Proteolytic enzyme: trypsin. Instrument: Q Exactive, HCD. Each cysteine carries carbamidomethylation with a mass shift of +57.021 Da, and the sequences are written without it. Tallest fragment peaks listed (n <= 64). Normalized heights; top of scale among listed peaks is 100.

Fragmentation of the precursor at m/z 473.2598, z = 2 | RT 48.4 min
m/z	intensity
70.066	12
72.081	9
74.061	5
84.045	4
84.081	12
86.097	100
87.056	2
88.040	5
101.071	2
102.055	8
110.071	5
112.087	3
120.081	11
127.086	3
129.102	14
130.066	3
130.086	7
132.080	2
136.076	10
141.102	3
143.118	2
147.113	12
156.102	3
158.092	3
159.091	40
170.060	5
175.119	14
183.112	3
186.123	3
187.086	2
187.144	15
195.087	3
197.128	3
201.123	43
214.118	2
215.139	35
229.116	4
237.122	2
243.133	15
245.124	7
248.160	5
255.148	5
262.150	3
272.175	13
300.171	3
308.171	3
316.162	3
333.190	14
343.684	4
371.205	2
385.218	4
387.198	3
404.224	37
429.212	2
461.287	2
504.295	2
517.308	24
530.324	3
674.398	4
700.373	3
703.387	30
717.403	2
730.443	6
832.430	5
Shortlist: {"LEWIAASR": 0.99}
Modifications: none; Monoisotopic mass: 944.5080 Da; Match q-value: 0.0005
Peak annotations:
imm(L/I): 86.097
imm(W): 159.091
y4: 404.224
a2: 215.139
y6: 703.387
y5: 517.308
b2: 243.133
y3: 333.190
y1: 175.119
int(WI-CO): 272.175
imm(E): 102.055
y2-NH3: 245.124
y7: 832.430
y6-NH3++: 343.684
imm(E-H2O): 84.045
y4-NH3: 387.198
y1-NH3: 158.092
y3-NH3: 316.162
int(WI): 300.171
y2: 262.150
imm(R-NH3): 112.087
b3: 429.212
int(WIA): 371.205